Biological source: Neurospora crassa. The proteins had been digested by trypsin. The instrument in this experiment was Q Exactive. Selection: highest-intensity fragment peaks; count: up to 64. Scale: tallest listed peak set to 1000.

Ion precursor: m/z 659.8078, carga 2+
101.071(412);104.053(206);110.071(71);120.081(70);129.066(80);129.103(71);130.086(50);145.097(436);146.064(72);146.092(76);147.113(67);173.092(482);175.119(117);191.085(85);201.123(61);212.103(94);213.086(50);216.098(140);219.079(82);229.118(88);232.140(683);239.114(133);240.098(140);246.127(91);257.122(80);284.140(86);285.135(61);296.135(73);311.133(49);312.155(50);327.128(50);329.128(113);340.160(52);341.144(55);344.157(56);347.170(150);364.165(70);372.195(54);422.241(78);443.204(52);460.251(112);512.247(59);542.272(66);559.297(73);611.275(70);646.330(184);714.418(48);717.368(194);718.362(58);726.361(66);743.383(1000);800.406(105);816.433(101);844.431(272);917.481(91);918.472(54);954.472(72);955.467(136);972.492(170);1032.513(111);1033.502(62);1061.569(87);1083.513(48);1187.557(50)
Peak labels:
y(1)	175.119
y(2)	232.140
y(3)	347.170
y(4)	460.251
y(5)	646.330
y(6)	743.383
y(6) 2+	372.195
y(7)	844.431
y(8)	972.492
b(2)	219.079
y(6)-NH3	726.361
y(8)-H2O	954.472
y(8)-NH3	955.467
y(9)-NH3	1083.513
b(3)-H2O	329.128
a(2)	191.085
int LD-CO	201.123
int SQ	216.098
int LD	229.118
int QQ	257.122
int PW	284.140
int SQQ	344.157
int PWLD	512.247
Imm-Q	101.071
Imm-M	104.053
Likeliest peptide: MSQQTPWLDGR
Reliability: probable, 90%
Other candidates: none
PTMs: none | Matched intensity: 55% | Backbone bonds with an ion: 9 of 10 | Species: Neurospora crassa | Order not shown by the fragments: M1-S2